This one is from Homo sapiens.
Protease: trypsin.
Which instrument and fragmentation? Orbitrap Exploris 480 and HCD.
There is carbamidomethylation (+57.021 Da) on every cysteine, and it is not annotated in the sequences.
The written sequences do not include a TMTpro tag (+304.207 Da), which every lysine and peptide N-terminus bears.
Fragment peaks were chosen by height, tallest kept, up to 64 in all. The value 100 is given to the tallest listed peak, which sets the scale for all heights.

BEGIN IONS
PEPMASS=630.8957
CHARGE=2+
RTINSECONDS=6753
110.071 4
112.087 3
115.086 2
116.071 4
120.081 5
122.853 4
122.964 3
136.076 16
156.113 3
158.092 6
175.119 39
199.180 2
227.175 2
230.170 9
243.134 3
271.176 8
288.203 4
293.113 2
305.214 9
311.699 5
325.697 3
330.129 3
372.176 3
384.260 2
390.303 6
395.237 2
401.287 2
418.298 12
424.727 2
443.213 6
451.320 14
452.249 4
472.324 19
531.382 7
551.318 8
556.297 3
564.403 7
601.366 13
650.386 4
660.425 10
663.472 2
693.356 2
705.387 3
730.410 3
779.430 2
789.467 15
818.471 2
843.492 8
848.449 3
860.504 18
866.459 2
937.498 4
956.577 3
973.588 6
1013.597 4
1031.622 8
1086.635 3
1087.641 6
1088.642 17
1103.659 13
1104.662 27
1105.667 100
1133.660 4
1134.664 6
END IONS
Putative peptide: LLEEALLR
Estimated probability: 0.90
Runners-up: IIEEALIR (0.05)
Modifications: only the fixed ones
Monoisotopic mass: 1259.7774 Da
Error: -0.4 ppm
Bonds covered: 7 of 7
Precursor neutral mass: 1259.777 Da
Peak assignments under the best match: 175.119 (y1) | 288.203 (y2) | 401.287 (y3) | 472.324 (y4) | 601.366 (y5) | 730.410 (y6) | 843.492 (y7) | 418.298 (b1) | 531.382 (b2) | 660.425 (b3) | 789.467 (b4) | 860.504 (b5) | 973.588 (b6) | 158.092 (y1-NH3) | 271.176 (y2-NH3) | 384.260 (y3-NH3) | 390.303 (a1) | 330.129 (internal EEA) | 372.176 (internal LEE) | 443.213 (internal LEEA) | 112.087 (Imm-R-NH3) | 305.214 (tag ion)
Likely interfering peptide: M[Oxidation]VVESAYEVIK [z=3] - 451.320 (y1) | 551.318 (b2) | 564.403 (y2) | 650.386 (b3) | 663.472 (y3) | 779.430 (b4) | 866.459 (b5) | 937.498 (b6)